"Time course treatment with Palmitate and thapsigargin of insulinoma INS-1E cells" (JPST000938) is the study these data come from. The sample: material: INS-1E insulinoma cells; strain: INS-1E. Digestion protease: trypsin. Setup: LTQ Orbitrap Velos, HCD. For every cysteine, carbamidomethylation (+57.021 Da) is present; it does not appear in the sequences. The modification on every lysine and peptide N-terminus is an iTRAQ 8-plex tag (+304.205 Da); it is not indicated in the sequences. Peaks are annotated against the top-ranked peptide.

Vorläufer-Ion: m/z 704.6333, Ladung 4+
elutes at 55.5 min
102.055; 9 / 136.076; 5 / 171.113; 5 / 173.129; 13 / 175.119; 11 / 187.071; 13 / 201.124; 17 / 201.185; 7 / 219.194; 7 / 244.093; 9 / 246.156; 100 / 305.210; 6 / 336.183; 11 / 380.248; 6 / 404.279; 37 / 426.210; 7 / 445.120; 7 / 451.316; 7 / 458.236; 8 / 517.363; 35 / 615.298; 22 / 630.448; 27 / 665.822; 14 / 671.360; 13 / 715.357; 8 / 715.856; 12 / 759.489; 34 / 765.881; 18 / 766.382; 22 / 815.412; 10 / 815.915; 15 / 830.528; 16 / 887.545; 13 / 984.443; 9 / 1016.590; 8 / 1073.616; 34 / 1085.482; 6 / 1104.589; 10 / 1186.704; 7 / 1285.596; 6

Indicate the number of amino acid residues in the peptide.
A total of 25 residues.

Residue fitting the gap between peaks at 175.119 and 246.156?
Gap of 71.037 observed, consistent with residue mass 71.037 for alanine (A).

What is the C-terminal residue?
It is arginine (R).

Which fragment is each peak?
imm(E) 102.055 | int(GL) 171.113 | int(VT-CO) 173.129 | y1 175.119 | int(GE) 187.071 | int(VT) 201.124 | int(GEG) 244.093 | y2 246.156 | intact tag 305.210 | y6 2+ 336.183 | b1 404.279 | int(DGRP) 426.210 | y4 458.236 | b2 517.363 | y12 2+ 615.298 | b3 630.448 | y13 2+ 665.822 | y6 671.360 | y14 2+ 715.357 | y14 2+ 13C 715.856 | b4 759.489 | y15 2+ 765.881 | y15 2+ 13C 766.382 | y16 2+ 815.412 | y16 2+ 13C 815.915 | b5 830.528 | b6 887.545 | b7 1016.590 | b8 1073.616 | b9 1186.704

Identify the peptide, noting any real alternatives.
1. VLLEAGEGLVTVTPTTGSDGRPDAR (confidence 99%)